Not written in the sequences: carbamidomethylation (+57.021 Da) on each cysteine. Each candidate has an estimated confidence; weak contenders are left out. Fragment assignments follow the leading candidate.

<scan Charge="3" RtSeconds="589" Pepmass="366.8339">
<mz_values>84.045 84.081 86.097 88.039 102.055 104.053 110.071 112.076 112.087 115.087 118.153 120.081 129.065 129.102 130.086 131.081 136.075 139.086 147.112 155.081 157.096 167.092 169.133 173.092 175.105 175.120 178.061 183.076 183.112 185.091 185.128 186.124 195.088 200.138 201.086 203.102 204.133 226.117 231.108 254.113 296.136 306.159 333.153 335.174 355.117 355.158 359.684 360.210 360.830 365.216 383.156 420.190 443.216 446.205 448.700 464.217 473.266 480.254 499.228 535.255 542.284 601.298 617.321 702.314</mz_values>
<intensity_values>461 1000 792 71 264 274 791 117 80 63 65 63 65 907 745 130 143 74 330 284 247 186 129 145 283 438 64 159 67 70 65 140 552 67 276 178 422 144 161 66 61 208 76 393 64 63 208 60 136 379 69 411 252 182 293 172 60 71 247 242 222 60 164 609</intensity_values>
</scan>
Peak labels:
175.120: y1 +R
306.159: y2 +M
443.216: y3 +H
542.284: y4 +V
702.314: y5 +C
420.190: y6^2+ +H
448.700: y7^2+ +G
499.228: y8^2+ +T
333.153: y8^3+
203.102: b2 +TT
185.091: b2-18
175.105: a2
360.830: parent-18^3+
296.136: TGH internal
355.117: GHC internal
104.053: immonium M
110.071: immonium H
112.087: immonium R-17
Best hit: TTGHCVHMR - high
Modifications: only the fixed ones | Formula: C43H71N17O13S2 | Theoretical neutral mass: 1097.4859 Da | Precursor mass error: -5.4 ppm | Backbone bonds with an ion: 8 of 8 | Order not shown by the fragments: none

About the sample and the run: Sample origin: Homo sapiens. Recorded for this sample: strain: K562; treatment: none (nuclear proteome); extract: nuclear extract, FASP digest; method: label-free, UPS2 spike-in. Precursor fragmentation: HCD.